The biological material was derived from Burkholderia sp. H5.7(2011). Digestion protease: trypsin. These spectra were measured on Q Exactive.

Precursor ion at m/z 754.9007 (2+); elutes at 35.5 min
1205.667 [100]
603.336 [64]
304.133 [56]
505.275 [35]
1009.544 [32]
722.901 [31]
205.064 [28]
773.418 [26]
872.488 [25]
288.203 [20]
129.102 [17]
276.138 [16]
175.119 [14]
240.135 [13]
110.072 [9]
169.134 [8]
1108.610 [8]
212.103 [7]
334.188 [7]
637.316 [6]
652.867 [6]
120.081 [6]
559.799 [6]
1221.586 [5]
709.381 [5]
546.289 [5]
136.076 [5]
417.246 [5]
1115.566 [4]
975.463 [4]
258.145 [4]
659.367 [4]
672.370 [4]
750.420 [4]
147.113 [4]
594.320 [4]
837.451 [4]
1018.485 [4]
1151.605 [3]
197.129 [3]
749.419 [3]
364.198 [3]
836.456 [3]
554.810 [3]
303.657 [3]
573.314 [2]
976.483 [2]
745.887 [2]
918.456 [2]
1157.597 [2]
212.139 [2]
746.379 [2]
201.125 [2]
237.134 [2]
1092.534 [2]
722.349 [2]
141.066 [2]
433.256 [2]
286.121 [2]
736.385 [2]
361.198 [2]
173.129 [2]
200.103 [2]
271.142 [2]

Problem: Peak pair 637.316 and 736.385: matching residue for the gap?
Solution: Delta = 99.069; match: valine (V) (residue mass 99.068).

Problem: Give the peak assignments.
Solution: 175.119 y1 +R, 288.203 y2 +I, 417.246 y3 +E, 546.289 y4 +E, 659.367 y5 +I, 773.418 y6 +N, 872.488 y7 +V, 1009.544 y8 +H, 505.275 y8++, 1108.610 y9 +V, 554.810 y9++, 1205.667 y10 +P, 603.336 y10++, 652.867 y11++ +V, 205.064 b2 +M[Oxidation]G, 304.133 b3 +V, 637.316 b6 +PVH, 736.385 b7 +V, 1221.586 b11, 672.370 y12-H2O++, 141.066 b2-CH4SO, 240.135 b3-CH4SO, 286.121 b3-H2O, 573.314 b6-CH4SO, 1157.597 b11-CH4SO, 276.138 a3, 722.901 p-CH4SO++, 745.887 p-H2O++, 746.379 p-NH3++, 169.134 int(VP-CO), 197.129 int(VP), 237.134 int(VH), 334.188 int(PVH), 433.256 int(VPVH), 110.072 imm(H)

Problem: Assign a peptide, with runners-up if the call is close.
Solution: M[Oxidation]GVPVHVNIEEIR, very high, 99%

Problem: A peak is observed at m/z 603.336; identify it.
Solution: Peak m/z 603.336 -> y10++: the last 10 residues (PVHVNIEEIR), charge 2+.

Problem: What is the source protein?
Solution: Small ribosomal subunit protein uS3 (rpsC, A0A081V0Y0, Burkholderia cepacia), residues 95 to 107; the same sequence is also encoded elsewhere (other genes: 1).

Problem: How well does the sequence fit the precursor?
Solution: m/z (calc) = 754.8981; error = +3.4 ppm.